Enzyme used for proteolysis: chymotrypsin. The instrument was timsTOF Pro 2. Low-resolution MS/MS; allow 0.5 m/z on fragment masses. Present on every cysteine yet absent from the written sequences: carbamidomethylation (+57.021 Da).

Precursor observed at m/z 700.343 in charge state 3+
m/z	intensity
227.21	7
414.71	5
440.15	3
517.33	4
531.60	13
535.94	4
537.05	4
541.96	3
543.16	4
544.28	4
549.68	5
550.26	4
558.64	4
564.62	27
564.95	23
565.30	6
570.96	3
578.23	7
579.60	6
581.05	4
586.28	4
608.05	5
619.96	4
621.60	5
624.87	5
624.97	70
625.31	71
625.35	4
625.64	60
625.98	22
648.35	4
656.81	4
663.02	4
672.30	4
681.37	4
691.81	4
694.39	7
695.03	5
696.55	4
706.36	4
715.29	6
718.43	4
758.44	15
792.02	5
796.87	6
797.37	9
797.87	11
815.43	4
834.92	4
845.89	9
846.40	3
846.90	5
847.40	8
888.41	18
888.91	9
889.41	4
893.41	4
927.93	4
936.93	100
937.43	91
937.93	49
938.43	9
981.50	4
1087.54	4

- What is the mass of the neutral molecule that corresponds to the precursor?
  2098.007 Da = 3 × (m/z − 1.00728).

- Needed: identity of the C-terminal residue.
  Y (tyrosine).

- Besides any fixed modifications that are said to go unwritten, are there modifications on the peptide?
  Nope.

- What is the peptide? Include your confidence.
  1. ILPSDYDHAEAEARHLVY - 99%

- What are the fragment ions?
  * 227.21 = b2
* 531.60 = y4
* 544.28 = y9++
* 625.31 = y16+++
* 648.35 = y11++
* 758.44 = y6
* 888.41 = y15++
* 936.93 = y16++
* 1087.54 = y9

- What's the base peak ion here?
  The peak at m/z 936.93 comes from y16++, that is, the last 16 residues (PSDYDHAEAEARHLVY), charge 2+.

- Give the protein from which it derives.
  Calumenin (CALU, O43852), residues 258 to 275.